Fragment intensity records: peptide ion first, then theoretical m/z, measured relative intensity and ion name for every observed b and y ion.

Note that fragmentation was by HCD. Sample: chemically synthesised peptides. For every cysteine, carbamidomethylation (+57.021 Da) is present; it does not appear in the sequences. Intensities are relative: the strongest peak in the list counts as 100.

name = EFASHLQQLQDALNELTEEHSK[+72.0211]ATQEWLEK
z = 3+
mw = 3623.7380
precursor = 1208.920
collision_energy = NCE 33
Peak m/z | Int. | label
----- | ----- | -----
147.1128 | 47 | y1
276.1554 | 48 | y2
389.2395 | 50 | y3
572.2463 | 49 | b5
575.3188 | 65 | y4
649.3122 | 20 | b11(2+)
685.3304 | 94 | b6
704.3614 | 25 | y5
813.3890 | 41 | b7
933.4677 | 48 | y7
941.4476 | 44 | b8
1004.5048 | 53 | y8
1054.5316 | 56 | b9
1072.5107 | 18 | y17(2+)
1164.5713 | 25 | y19(2+)
1182.5902 | 23 | b10
1204.6208 | 57 | y9
1222.0848 | 18 | y20(2+)
1291.6528 | 100 | y10
1297.6172 | 30 | b11
1342.6561 | 37 | y22(2+)
1428.7118 | 23 | y11
1470.7147 | 24 | y24(2+)
1481.7383 | 23 | b13
1557.7544 | 22 | y12
//

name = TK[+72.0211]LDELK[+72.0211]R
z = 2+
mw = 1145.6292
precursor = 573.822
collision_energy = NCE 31
Peak m/z | Int. | label
----- | ----- | -----
175.1190 | 19 | y1
265.6447 | 1 | b4(2+)
302.1711 | 49 | b2
375.2350 | 6 | y2
415.2551 | 9 | b3
423.2400 | 1 | y6(2+)
488.3191 | 10 | y3
523.2980 | 6 | y7(2+)
530.2820 | 2 | b4
617.3617 | 22 | y4
659.3246 | 1 | b5
732.3887 | 51 | y5
772.4087 | 1 | b6
845.4727 | 100 | y6
972.5248 | 1 | b7
1045.5887 | 4 | y7
//

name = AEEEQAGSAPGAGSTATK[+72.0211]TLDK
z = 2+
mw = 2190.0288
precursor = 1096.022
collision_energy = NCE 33
Peak m/z | Int. | label
----- | ----- | -----
147.1128 | 3 | y1
201.0870 | 21 | b2
262.1397 | 6 | y2
330.1296 | 12 | b3
375.2238 | 6 | y3
459.1722 | 10 | b4
476.2715 | 10 | y4
587.2308 | 7 | b5
658.2679 | 10 | b6
659.8461 | 5 | y13(2+)
676.3876 | 8 | y5
777.4352 | 11 | y6
802.3214 | 3 | b8
848.4724 | 7 | y7
873.3585 | 3 | b9
949.5201 | 7 | y8
1036.5521 | 3 | y9
1093.5735 | 16 | y10
1164.6107 | 7 | y11
1221.6321 | 6 | y12
1318.6849 | 100 | y13
1389.7220 | 16 | y14
1476.7540 | 8 | y15
1533.7755 | 21 | y16
1604.8126 | 10 | y17
//

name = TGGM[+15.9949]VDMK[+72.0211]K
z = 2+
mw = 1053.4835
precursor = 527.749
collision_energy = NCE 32
Peak m/z | Int. | label
----- | ----- | -----
147.1128 | 100 | y1
159.0764 | 60 | b2
216.0979 | 47 | b3
346.6860 | 10 | y5(2+)
347.2289 | 50 | y2
363.1333 | 57 | b4
477.2252 | 19 | y8(2+)
478.2694 | 48 | y3
593.2963 | 95 | y4
692.3647 | 70 | y5
708.2691 | 2 | b7
839.4001 | 22 | y6
896.4216 | 7 | y7
953.4431 | 16 | y8
//

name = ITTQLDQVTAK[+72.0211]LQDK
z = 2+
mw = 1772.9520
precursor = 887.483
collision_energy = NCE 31
Peak m/z | Int. | label
----- | ----- | -----
147.1128 | 100 | y1
215.1390 | 55 | b2
262.1397 | 41 | y2
316.1867 | 8 | b3
390.1983 | 52 | y3
444.2453 | 82 | b4
503.2824 | 52 | y4
557.3293 | 13 | b5
636.3457 | 2 | b11(2+)
692.8878 | 7 | b12(2+)
703.3985 | 32 | y5
774.4356 | 6 | y6
800.4149 | 19 | b7
875.4833 | 66 | y7
974.5517 | 52 | y8
1071.5681 | 2 | b10
1102.6102 | 11 | y9
1217.6372 | 45 | y10
1330.7213 | 40 | y11
//

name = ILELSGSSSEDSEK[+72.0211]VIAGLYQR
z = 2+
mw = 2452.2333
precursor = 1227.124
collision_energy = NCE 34
Peak m/z | Int. | label
----- | ----- | -----
175.1190 | 26 | y1
227.1754 | 53 | b2
303.1775 | 12 | y2
356.2180 | 55 | b3
466.2408 | 34 | y3
469.3021 | 4 | b4
556.3341 | 3 | b5
579.3250 | 8 | y4
613.3555 | 2 | b6
636.3464 | 70 | y5
700.3876 | 2 | b7
707.3835 | 100 | y6
820.4676 | 86 | y7
919.5359 | 46 | y8
1119.6521 | 32 | y9
1248.6947 | 15 | y10
1335.7267 | 46 | y11
1450.7537 | 32 | y12
1534.7119 | 3 | b14
1579.7963 | 16 | y13
1666.8282 | 26 | y14
1753.8602 | 25 | y15
1840.8923 | 9 | y16
1897.9138 | 23 | y17
1984.9458 | 20 | y18
//

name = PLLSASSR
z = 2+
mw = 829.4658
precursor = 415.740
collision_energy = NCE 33
Peak m/z | Int. | label
----- | ----- | -----
175.1190 | 18 | y1
211.1441 | 39 | b2
262.1510 | 2 | y2
324.2282 | 3 | b3
349.1830 | 5 | y3
420.2201 | 9 | y4
507.2521 | 62 | y5
620.3362 | 100 | y6
733.4203 | 52 | y7
//

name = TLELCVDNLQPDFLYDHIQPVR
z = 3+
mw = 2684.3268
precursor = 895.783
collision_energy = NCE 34
Peak m/z | Int. | label
----- | ----- | -----
175.1190 | 19 | y1
215.1390 | 62 | b2
344.1816 | 37 | b3
371.2401 | 27 | y3
375.2245 | 3 | y6(2+)
457.2657 | 7 | b4
499.2987 | 13 | y4
514.2696 | 4 | y8(2+)
612.3828 | 8 | y5
644.3458 | 7 | y10(2+)
749.4417 | 46 | y6
750.3857 | 29 | y12(2+)
864.4686 | 20 | y7
985.4919 | 3 | y16(2+)
1027.5320 | 27 | y8
1058.5187 | 3 | b9
1140.6160 | 14 | y9
1171.5835 | 3 | y19(2+)
1287.6844 | 22 | y10
1402.7114 | 10 | y11
1499.7642 | 100 | y12
1627.8228 | 6 | y13
//

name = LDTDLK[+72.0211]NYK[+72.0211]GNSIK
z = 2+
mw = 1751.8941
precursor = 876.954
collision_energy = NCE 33
Peak m/z | Int. | label
----- | ----- | -----
147.1128 | 28 | y1
229.1183 | 43 | b2
260.1969 | 10 | y2
330.1660 | 13 | b3
347.2289 | 13 | y3
445.1929 | 30 | b4
461.2718 | 14 | y4
518.2933 | 66 | y5
558.2770 | 8 | b5
718.4094 | 33 | y6
758.3931 | 6 | b6
881.4727 | 40 | y7
995.5156 | 100 | y8
1195.6317 | 74 | y9
1308.7158 | 20 | y10
1423.7427 | 16 | y11
//

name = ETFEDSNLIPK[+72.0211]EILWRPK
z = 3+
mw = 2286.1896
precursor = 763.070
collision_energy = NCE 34
Peak m/z | Int. | label
----- | ----- | -----
147.1128 | 3 | y1
231.0975 | 5 | b2
244.1656 | 3 | y2
350.2187 | 1 | y5(2+)
378.1660 | 1 | b3
400.2667 | 4 | y3
571.3400 | 2 | y8(2+)
586.3460 | 8 | y4
619.8664 | 34 | y9(2+)
676.4084 | 4 | y10(2+)
699.4301 | 8 | y5
812.5141 | 8 | y6
833.4880 | 2 | y13(2+)
891.0015 | 2 | y14(2+)
936.3945 | 2 | b8
941.5567 | 10 | y7
955.5227 | 2 | y15(2+)
1141.6729 | 5 | y8
1238.7256 | 100 | y9
1351.8097 | 8 | y10
1464.8937 | 1 | y11
1578.9366 | 1 | y12
//

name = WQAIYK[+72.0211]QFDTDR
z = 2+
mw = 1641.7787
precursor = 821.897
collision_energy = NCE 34
Peak m/z | Int. | label
----- | ----- | -----
175.1190 | 40 | y1
290.1459 | 4 | y2
315.1452 | 63 | b2
386.1823 | 61 | b3
391.1936 | 41 | y3
499.2664 | 2 | b4
506.2205 | 11 | y4
653.2889 | 19 | y5
781.3475 | 33 | y6
981.4636 | 42 | y7
1144.5270 | 96 | y8
1257.6110 | 39 | y9
1328.6481 | 100 | y10
1456.7067 | 7 | y11
//

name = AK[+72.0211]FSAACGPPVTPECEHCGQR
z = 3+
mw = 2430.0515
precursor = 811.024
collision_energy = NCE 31
Peak m/z | Int. | label
----- | ----- | -----
175.1190 | 20 | y1
272.1605 | 100 | b2
303.1775 | 1 | y2
360.1990 | 10 | y3
419.2289 | 18 | b3
506.2609 | 4 | b4
577.2980 | 2 | b5
637.2560 | 1 | y10(2+)
648.3351 | 7 | b6
783.8430 | 4 | y13(2+)
808.3658 | 4 | b7
823.3711 | 3 | b15(2+)
1128.9772 | 1 | b20(2+)
1172.4572 | 1 | y9
1566.6788 | 1 | y13
//

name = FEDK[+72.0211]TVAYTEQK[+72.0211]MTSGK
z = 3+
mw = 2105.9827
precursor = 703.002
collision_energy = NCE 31
Peak m/z | Int. | label
----- | ----- | -----
147.1128 | 35 | y1
204.1343 | 55 | y2
277.1183 | 35 | b2
291.1663 | 100 | y3
347.1581 | 13 | b5(2+)
362.1889 | 12 | y6(2+)
392.1452 | 11 | b3
392.2140 | 82 | y4
396.6924 | 2 | b6(2+)
426.2182 | 16 | y7(2+)
490.7395 | 4 | y8(2+)
513.7426 | 3 | b8(2+)
523.2545 | 82 | y5
541.2634 | 16 | y9(2+)
564.2664 | 23 | b9(2+)
592.2613 | 15 | b4
622.7950 | 6 | y10(2+)
693.3090 | 22 | b5
723.3705 | 56 | y6
758.3716 | 2 | y13(2+)
792.3774 | 33 | b6
792.8751 | 3 | b12(2+)
851.4291 | 78 | y7
858.3953 | 2 | b13(2+)
863.4146 | 38 | b7
915.9431 | 1 | y15(2+)
980.4644 | 56 | y16(2+)
980.4717 | 56 | y8
1026.4779 | 2 | b8
1081.5194 | 46 | y9
1244.5828 | 13 | y10
1315.6199 | 11 | y11
1414.6882 | 3 | y12
1584.7428 | 1 | b12
//

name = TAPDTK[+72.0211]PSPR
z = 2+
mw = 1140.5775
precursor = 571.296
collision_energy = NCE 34
Peak m/z | Int. | label
----- | ----- | -----
173.0921 | 26 | b2
175.1190 | 60 | y1
270.1448 | 3 | b3
272.1717 | 24 | y2
385.1718 | 9 | b4
757.4203 | 100 | y6
969.5000 | 1 | y8
//